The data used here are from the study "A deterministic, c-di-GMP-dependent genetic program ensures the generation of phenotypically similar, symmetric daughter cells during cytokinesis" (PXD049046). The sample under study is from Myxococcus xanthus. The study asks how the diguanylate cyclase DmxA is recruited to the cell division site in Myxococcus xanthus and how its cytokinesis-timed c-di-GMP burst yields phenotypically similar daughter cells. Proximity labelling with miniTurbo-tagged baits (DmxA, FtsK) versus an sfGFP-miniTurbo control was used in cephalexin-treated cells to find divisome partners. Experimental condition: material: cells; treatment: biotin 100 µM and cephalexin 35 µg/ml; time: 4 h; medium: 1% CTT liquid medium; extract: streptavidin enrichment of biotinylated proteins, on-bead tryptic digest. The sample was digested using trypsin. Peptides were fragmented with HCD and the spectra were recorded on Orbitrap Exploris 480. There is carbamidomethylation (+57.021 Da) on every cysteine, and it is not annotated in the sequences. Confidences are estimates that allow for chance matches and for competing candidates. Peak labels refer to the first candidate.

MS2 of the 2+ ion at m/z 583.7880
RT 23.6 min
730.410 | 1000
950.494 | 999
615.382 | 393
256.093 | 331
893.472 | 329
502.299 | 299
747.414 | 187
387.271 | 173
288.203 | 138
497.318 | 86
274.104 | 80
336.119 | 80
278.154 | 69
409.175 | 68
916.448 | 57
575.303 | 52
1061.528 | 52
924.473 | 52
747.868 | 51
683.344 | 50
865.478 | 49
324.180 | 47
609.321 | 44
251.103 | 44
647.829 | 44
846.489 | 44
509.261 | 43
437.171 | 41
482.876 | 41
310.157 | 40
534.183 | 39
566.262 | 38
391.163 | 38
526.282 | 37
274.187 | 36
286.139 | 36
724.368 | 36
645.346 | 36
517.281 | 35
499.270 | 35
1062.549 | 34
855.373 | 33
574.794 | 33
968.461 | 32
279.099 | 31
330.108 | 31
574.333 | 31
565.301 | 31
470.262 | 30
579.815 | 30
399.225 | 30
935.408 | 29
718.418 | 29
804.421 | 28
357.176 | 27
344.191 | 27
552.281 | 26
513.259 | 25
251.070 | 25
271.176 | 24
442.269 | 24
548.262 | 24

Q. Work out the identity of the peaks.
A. 288.20 y2 +LR; 387.27 y3 +V; 502.30 y4 +D; 615.38 y5 +L; 730.41 y6 +D; 893.47 y7 +Y; 950.49 y8 +G; 274.10 b3 +DTG; 437.17 b4 +Y; 271.18 y2-17; 256.09 b3-18; 534.18 b5-18; 409.18 a4; 251.10 int. YD-28; 279.10 int. YD; 336.12 int. GYD

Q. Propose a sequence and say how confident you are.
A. DTGYDLDVLR
Conf.: firm

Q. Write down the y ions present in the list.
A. y2, y3, y4, y5, y6, y7 and y8.